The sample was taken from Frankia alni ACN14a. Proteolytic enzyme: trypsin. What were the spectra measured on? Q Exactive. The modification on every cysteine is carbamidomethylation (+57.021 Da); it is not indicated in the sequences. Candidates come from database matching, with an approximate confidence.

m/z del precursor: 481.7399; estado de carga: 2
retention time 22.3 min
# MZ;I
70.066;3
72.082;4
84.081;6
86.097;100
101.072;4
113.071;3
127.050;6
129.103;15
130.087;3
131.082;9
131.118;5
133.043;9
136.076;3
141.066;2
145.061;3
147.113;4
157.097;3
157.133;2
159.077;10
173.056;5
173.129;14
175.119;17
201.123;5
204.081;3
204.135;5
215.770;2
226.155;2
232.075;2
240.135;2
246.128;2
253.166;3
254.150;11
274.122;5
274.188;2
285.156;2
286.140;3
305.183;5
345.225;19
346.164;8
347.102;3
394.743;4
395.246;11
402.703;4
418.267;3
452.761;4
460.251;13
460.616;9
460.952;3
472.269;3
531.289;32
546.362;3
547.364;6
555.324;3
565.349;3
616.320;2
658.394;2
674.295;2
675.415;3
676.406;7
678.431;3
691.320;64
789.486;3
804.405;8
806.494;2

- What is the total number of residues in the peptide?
  Its length is 9 residues.

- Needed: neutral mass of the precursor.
  A neutral mass of 961.465 Da follows from (m/z − 1.00728) × 2.

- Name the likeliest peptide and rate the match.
  1. ASICADAVR: almost certain, 99%

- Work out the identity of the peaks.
  175.12,y1
274.19,y2
345.23,y3
460.25,y4
531.29,y5
691.32,y6
346.16,y6++
804.41,y7
402.70,y7++
159.08,b2
674.30,y6-NH3
141.07,b2-H2O
254.15,b3-H2O
131.08,a2
173.13,internal SI-CO
201.12,internal SI
204.08,internal CA-CO
232.08,internal CA
246.13,internal IC-CO
274.12,internal IC
347.10,internal CAD
72.08,immonium V
86.10,immonium L/I
133.04,immonium C(cam)
Probable co-eluting peptide: GDLEKLTGK, charge 2, m/z 480.77; its peaks: y1 147.11, b2 173.06, y2 204.14, b3 286.14, y3 305.18, y4 418.27, y5 546.36